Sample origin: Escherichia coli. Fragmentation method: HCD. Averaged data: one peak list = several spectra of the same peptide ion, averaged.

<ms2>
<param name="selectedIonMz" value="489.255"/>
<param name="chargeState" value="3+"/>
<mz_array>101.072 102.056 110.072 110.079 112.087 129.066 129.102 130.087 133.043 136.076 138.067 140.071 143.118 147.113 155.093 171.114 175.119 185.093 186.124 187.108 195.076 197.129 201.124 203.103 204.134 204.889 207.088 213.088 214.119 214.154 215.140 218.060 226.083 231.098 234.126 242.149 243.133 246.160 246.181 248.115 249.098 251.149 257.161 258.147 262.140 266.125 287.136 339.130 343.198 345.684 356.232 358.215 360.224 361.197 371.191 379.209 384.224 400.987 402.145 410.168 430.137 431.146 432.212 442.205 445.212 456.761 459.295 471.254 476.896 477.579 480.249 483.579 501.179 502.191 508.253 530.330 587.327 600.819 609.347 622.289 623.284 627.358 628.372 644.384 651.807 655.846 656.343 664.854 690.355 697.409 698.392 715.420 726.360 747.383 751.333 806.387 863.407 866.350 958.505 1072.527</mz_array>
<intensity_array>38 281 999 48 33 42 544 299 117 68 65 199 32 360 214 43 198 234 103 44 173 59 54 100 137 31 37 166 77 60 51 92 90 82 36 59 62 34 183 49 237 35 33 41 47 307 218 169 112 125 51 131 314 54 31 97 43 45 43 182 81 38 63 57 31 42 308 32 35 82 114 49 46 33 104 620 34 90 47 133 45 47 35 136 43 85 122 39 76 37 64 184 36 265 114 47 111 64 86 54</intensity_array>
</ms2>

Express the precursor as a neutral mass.
It comes to 1464.743 Da, via (m/z − 1.00728) × 3.

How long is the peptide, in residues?
A total of 13 residues.

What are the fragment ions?
- imm Q, 101.072
- imm E, 102.056
- imm H, 110.072
- imm R-NH3, 112.087
- y1-H2O, 129.102
- y1-NH3, 130.087
- y1, 147.113
- y2-H2O, 186.124
- y2-NH3, 187.108
- y2, 204.134
- b2-H2O, 248.115
- b2-NH3, 249.098
- b2, 266.125
- y7++, 358.215
- b3-H2O, 361.197
- int. QLE, 371.191
- b3, 379.209
- a4, 480.249
- precursor-NH3+++, 483.579
- b4, 508.253
- y11++, 600.819
- b5, 622.289
- b5 M+1, 623.284
- y6-NH3, 627.358
- y6-NH3 M+1, 628.372
- y6, 644.384
- b12-NH3++, 651.807
- y12-H2O++, 655.846
- y12-NH3++, 656.343
- y12++, 664.854
- y7-NH3, 698.392
- y7, 715.420
- b6, 751.333
- y9, 958.505

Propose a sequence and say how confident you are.
HQLENEAGRINGK (confidence 99%)

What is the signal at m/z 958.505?
At m/z 958.505: y9, corresponding to the last 9 residues (NEAGRINGK), charge 1+.

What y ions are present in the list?
y1, y2, y6, y7, y9, y11 and y12.